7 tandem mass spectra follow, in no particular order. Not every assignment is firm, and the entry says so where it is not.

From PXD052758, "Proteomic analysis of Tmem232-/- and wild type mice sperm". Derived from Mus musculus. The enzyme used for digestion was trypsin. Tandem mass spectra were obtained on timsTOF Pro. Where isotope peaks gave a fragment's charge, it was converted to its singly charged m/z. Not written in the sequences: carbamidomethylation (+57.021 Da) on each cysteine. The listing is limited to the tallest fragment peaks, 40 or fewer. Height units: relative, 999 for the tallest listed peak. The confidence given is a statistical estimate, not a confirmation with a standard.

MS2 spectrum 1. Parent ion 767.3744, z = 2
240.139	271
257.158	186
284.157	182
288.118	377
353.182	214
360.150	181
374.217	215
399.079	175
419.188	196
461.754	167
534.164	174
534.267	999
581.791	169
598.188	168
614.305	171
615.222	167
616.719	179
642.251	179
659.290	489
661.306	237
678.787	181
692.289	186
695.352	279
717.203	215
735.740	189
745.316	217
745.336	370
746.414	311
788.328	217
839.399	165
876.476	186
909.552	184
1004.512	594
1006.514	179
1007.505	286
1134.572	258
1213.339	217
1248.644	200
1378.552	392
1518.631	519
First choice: TADLEEELVCVQK
Confidence: good
Fragment annotation:
240.139	271	n/a
257.158	186	y2-H2O
284.157	182	n/a
288.118	377	b3
353.182	214	n/a
360.150	181	n/a
374.217	215	n/a
399.079	175	n/a
419.188	196	n/a
461.754	167	n/a
534.164	174	n/a
534.267	999	y4
581.791	169	n/a
598.188	168	n/a
614.305	171	n/a
615.222	167	n/a
616.719	179	n/a
642.251	179	n/a
659.290	489	b6
661.306	237	n/a
678.787	181	n/a
692.289	186	n/a
695.352	279	n/a
717.203	215	n/a
735.740	189	n/a
745.316	217	n/a
745.336	370	n/a
746.414	311	y6
788.328	217	b7
839.399	165	n/a
876.476	186	n/a
909.552	184	n/a
1004.512	594	y8
1006.514	179	n/a
1007.505	286	n/a
1134.572	258	n/a
1213.339	217	n/a
1248.644	200	n/a
1378.552	392	n/a
1518.631	519	n/a

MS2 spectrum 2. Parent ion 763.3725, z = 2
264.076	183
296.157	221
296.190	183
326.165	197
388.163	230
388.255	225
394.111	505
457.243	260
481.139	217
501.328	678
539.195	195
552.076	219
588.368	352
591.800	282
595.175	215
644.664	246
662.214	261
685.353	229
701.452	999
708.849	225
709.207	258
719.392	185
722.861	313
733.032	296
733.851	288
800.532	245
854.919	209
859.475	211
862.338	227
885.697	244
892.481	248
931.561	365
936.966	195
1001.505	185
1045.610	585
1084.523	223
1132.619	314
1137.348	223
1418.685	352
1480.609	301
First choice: M[Oxidation]DMSNMVLSLIQK
Confidence: tentative
Next best: MDM[Oxidation]SNMVLSLIQK (tentative)
The fragments leave the site open.
Fragment annotation (first sequence):
264.076	183	n/a
296.157	221	n/a
296.190	183	n/a
326.165	197	n/a
388.163	230	n/a
388.255	225	y3
394.111	505	b3
457.243	260	n/a
481.139	217	b4
501.328	678	n/a
539.195	195	n/a
552.076	219	n/a
588.368	352	y5
591.800	282	n/a
595.175	215	b5
644.664	246	n/a
662.214	261	n/a
685.353	229	n/a
701.452	999	y6
708.849	225	n/a
709.207	258	b6-NH3
719.392	185	n/a
722.861	313	n/a
733.032	296	n/a
733.851	288	n/a
800.532	245	y7
854.919	209	n/a
859.475	211	n/a
862.338	227	n/a
885.697	244	n/a
892.481	248	n/a
931.561	365	y8
936.966	195	n/a
1001.505	185	n/a
1045.610	585	y9
1084.523	223	n/a
1132.619	314	y10
1137.348	223	n/a
1418.685	352	n/a
1480.609	301	n/a

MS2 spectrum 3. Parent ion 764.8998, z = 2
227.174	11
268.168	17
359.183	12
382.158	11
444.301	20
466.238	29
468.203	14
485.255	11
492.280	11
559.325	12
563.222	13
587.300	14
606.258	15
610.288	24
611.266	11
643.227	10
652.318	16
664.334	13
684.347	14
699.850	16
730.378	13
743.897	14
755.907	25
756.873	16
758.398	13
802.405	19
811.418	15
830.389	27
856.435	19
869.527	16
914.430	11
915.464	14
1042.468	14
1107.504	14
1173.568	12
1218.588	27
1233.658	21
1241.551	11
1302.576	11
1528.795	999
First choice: ILELEEENDRLR
Confidence: good
Fragment annotation:
227.174	11	b2
268.168	17	n/a
359.183	12	n/a
382.158	11	n/a
444.301	20	y3
466.238	29	y7²⁺
468.203	14	n/a
485.255	11	n/a
492.280	11	n/a
559.325	12	y4
563.222	13	n/a
587.300	14	y9²⁺
606.258	15	n/a
610.288	24	n/a
611.266	11	n/a
643.227	10	n/a
652.318	16	n/a
664.334	13	n/a
684.347	14	n/a
699.850	16	y11-NH3²⁺
730.378	13	n/a
743.897	14	n/a
755.907	25	p-H2O²⁺
756.873	16	n/a
758.398	13	n/a
802.405	19	y6
811.418	15	n/a
830.389	27	n/a
856.435	19	b7
869.527	16	n/a
914.430	11	y7-NH3
915.464	14	n/a
1042.468	14	y8-H2O
1107.504	14	n/a
1173.568	12	y9
1218.588	27	n/a
1233.658	21	n/a
1241.551	11	n/a
1302.576	11	n/a
1528.795	999	p

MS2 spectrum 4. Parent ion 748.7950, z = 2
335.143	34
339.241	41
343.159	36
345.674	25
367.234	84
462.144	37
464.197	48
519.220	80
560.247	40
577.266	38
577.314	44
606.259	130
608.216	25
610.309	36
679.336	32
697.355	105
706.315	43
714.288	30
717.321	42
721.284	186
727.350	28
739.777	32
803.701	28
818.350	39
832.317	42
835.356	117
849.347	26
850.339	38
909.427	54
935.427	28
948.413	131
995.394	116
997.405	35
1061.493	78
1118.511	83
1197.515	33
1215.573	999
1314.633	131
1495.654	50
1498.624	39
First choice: AEDWCEELECR
Confidence: firm
Fragment annotation:
335.143	34	y2
339.241	41	n/a
343.159	36	n/a
345.674	25	n/a
367.234	84	n/a
462.144	37	n/a
464.197	48	y3
519.220	80	n/a
560.247	40	y4-NH3
577.266	38	y4
577.314	44	n/a
606.259	130	n/a
608.216	25	n/a
610.309	36	n/a
679.336	32	n/a
697.355	105	n/a
706.315	43	y5
714.288	30	n/a
717.321	42	n/a
721.284	186	n/a
727.350	28	n/a
739.777	32	p-H2O²⁺
803.701	28	n/a
818.350	39	y6-NH3
832.317	42	n/a
835.356	117	y6
849.347	26	n/a
850.339	38	n/a
909.427	54	n/a
935.427	28	n/a
948.413	131	n/a
995.394	116	y7
997.405	35	n/a
1061.493	78	n/a
1118.511	83	n/a
1197.515	33	n/a
1215.573	999	n/a
1314.633	131	n/a
1495.654	50	n/a
1498.624	39	n/a

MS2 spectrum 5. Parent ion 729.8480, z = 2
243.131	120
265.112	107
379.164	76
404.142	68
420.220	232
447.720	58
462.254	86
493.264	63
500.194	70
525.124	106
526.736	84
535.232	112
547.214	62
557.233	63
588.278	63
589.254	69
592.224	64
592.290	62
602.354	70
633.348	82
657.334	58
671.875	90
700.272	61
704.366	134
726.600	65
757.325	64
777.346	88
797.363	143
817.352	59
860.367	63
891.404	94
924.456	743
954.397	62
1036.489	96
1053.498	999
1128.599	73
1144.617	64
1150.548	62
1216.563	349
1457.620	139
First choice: LEYEGNSFVSWK
Confidence: good
Fragment annotation:
243.131	120	b2
265.112	107	n/a
379.164	76	n/a
404.142	68	n/a
420.220	232	y3
447.720	58	n/a
462.254	86	n/a
493.264	63	n/a
500.194	70	n/a
525.124	106	n/a
526.736	84	n/a
535.232	112	b4
547.214	62	n/a
557.233	63	n/a
588.278	63	n/a
589.254	69	n/a
592.224	64	n/a
592.290	62	n/a
602.354	70	n/a
633.348	82	n/a
657.334	58	n/a
671.875	90	n/a
700.272	61	n/a
704.366	134	n/a
726.600	65	n/a
757.325	64	n/a
777.346	88	n/a
797.363	143	n/a
817.352	59	n/a
860.367	63	n/a
891.404	94	n/a
924.456	743	y8
954.397	62	n/a
1036.489	96	y9-NH3
1053.498	999	y9
1128.599	73	n/a
1144.617	64	n/a
1150.548	62	n/a
1216.563	349	y10
1457.620	139	n/a

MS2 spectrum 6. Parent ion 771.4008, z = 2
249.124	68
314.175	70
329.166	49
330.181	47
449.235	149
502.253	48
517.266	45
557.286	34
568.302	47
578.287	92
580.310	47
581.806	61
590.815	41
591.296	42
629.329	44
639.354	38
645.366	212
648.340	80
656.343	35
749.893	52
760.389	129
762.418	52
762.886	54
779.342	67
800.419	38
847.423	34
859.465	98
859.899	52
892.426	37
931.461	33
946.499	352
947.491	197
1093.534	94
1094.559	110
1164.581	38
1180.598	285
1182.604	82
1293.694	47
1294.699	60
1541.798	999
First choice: TFLSFSVDKDVQR
Confidence: firm
Fragment annotation:
249.124	68	b2
314.175	70	n/a
329.166	49	n/a
330.181	47	n/a
449.235	149	b4
502.253	48	n/a
517.266	45	y4
557.286	34	n/a
568.302	47	n/a
578.287	92	b5-H2O
580.310	47	n/a
581.806	61	y10-H2O²⁺
590.815	41	n/a
591.296	42	n/a
629.329	44	n/a
639.354	38	n/a
645.366	212	y5
648.340	80	n/a
656.343	35	n/a
749.893	52	n/a
760.389	129	y6
762.418	52	n/a
762.886	54	p-NH3²⁺
779.342	67	n/a
800.419	38	n/a
847.423	34	n/a
859.465	98	y7
859.899	52	n/a
892.426	37	n/a
931.461	33	n/a
946.499	352	y8
947.491	197	n/a
1093.534	94	n/a
1094.559	110	n/a
1164.581	38	n/a
1180.598	285	y10
1182.604	82	n/a
1293.694	47	y11
1294.699	60	y11 M+1
1541.798	999	p

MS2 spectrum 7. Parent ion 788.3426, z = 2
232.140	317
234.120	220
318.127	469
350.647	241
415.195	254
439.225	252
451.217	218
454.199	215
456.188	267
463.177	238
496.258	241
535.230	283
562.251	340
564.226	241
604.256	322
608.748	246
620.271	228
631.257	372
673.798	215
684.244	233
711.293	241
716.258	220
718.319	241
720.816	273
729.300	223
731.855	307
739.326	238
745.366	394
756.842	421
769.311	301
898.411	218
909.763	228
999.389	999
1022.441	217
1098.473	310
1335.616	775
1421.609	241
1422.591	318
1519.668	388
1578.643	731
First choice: GPPDSDFDGGVYHGR
Confidence: good
Fragment annotation:
232.140	317	y2
234.120	220	b3-H2O
318.127	469	n/a
350.647	241	n/a
415.195	254	n/a
439.225	252	n/a
451.217	218	n/a
454.199	215	b5
456.188	267	n/a
463.177	238	n/a
496.258	241	n/a
535.230	283	n/a
562.251	340	n/a
564.226	241	n/a
604.256	322	n/a
608.748	246	n/a
620.271	228	n/a
631.257	372	n/a
673.798	215	n/a
684.244	233	n/a
711.293	241	n/a
716.258	220	n/a
718.319	241	n/a
720.816	273	n/a
729.300	223	n/a
731.855	307	n/a
739.326	238	n/a
745.366	394	y7
756.842	421	n/a
769.311	301	n/a
898.411	218	n/a
909.763	228	n/a
999.389	999	n/a
1022.441	217	n/a
1098.473	310	n/a
1335.616	775	n/a
1421.609	241	y13
1422.591	318	n/a
1519.668	388	n/a
1578.643	731	n/a